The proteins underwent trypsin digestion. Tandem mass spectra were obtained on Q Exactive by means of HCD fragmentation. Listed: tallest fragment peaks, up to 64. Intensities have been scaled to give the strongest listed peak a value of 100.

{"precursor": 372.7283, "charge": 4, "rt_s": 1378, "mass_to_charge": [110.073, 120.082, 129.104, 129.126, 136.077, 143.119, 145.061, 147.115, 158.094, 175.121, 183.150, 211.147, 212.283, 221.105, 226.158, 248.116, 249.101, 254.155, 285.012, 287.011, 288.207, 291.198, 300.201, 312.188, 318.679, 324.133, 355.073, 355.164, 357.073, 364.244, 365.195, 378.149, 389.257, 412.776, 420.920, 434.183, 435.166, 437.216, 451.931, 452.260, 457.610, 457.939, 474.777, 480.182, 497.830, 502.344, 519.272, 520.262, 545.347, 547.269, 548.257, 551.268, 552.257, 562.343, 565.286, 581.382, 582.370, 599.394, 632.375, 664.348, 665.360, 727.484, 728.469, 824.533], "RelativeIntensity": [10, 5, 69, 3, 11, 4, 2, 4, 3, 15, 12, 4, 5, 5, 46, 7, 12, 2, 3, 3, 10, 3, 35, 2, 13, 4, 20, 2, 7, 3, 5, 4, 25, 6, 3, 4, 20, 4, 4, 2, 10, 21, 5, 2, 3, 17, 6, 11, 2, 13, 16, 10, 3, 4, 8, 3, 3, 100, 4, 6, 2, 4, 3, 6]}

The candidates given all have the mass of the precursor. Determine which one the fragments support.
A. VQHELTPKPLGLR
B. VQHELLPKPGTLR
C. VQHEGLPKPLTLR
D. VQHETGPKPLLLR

(C)

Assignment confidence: firm, 99%
Ions assigned: [(175.121, "y1"), (288.207, "y2"), (389.257, "y3"), (502.344, "y4"), (599.394, "y5"), (300.201, "y5(2+)"), (727.484, "y6"), (364.244, "y6(2+)"), (824.533, "y7"), (412.776, "y7(2+)"), (497.830, "y9(2+)"), (562.343, "y10(2+)"), (420.920, "y11(3+)"), (365.195, "b3"), (551.268, "b5"), (664.348, "b6"), (158.094, "y1-17"), (581.382, "y5-18"), (582.370, "y5-17"), (291.198, "y5-18(2+)"), (183.150, "internal LP-28"), (211.147, "internal LP"), (226.158, "internal PK"), (324.133, "internal HEG"), (437.216, "internal HEGL"), (110.073, "immonium H")]